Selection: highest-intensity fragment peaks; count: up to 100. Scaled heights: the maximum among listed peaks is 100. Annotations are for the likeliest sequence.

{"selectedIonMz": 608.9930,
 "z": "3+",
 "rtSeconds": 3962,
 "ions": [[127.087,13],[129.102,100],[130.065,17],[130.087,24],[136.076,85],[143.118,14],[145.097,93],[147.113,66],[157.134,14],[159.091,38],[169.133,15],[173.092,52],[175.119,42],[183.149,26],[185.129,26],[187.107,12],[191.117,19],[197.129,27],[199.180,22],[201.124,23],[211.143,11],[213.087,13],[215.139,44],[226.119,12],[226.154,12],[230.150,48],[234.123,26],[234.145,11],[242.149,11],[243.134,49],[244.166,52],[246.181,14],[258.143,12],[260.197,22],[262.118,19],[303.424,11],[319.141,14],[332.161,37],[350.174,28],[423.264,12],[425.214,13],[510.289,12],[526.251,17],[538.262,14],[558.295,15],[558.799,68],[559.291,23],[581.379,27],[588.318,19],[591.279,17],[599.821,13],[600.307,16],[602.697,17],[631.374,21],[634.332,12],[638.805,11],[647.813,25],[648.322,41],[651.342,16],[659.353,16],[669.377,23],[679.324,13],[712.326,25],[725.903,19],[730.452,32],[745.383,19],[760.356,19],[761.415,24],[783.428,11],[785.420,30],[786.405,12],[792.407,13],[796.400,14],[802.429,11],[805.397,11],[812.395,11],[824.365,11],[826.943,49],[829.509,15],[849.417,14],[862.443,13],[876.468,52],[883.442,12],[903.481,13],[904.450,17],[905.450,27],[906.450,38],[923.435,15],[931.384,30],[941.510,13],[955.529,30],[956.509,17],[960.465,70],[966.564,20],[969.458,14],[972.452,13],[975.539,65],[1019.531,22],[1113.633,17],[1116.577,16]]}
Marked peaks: 147.113 [y1], 246.181 [y2], 631.374 [y6], 730.452 [y7], 829.509 [y8], 966.564 [y9], 1113.633 [y10], 669.377 [y12^2+], 725.903 [y13^2+], 783.428 [y14^2+], 826.943 [y15^2+], 862.443 [y16^2+], 173.092 [b2], 712.326 [b7], 129.102 [y1-18], 130.087 [y1-17], 145.097 [a2]
Potential peptides:
#1 TASDLSHFHVVGTNIVK - confident
PTMs: none
Chemical formula: C81H129N23O25
Precursor error: +2.3 ppm
Bonds covered: 12 of 16
From protein: Nucleolar pre-ribosomal-associated protein 1 (URB1, O60287)
Position in protein: 109-125
Taxon: Homo sapiens

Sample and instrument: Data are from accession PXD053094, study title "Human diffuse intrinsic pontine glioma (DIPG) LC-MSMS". The sample was sourced from Homo sapiens. The study examines how H3.3K27M oncohistones drive CREB5/ID1 expression to sustain stem-like states in diffuse intrinsic pontine glioma cells, and how CREB5 cooperates with BRG1. Flag-tag immunoprecipitation coupled with mass spectrometry was used to identify interaction partners of a Flag-tagged bait, compared with an empty-vector control. Experimental condition: material: anti-Flag immunoprecipitate from whole-cell lysate; extract: Flag affinity pull-down, SDS-PAGE gel bands. The protease used was trypsin. The fragmentation method was HCD, and the measurements were made on Q Exactive HF.